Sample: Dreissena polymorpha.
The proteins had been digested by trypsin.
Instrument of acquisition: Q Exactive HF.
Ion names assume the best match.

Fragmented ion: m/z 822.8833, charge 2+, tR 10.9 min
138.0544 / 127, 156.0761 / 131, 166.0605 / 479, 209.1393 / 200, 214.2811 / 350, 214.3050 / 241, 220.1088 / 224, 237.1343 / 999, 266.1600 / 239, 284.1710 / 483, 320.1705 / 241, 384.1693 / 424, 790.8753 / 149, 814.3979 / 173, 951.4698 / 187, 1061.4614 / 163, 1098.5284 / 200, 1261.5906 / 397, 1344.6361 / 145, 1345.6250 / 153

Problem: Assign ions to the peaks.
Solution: 284.1710: y2 | 814.3979: y7 | 951.4698: y8 | 1098.5284: y9 | 1261.5906: y10 | 237.1343: b2 | 384.1693: b3 | 266.1600: y2-18 | 1344.6361: y11-64 | 320.1705: b3-64 | 209.1393: a2

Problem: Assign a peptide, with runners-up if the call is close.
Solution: VHM[+15.9949]YFHSGEEKHK (confidence 99%)

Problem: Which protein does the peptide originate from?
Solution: Superoxide dismutase copper/zinc binding domain-containing protein (DPMN_117744, A0A9D4JL19), residues 78 to 90.

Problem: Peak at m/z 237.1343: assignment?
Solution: mz=237.1343; ion=b2; description=the first 2 residues (VH), charge 1+

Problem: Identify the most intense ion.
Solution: Identity of m/z 237.1343: b2 - the first 2 residues (VH), charge 1+.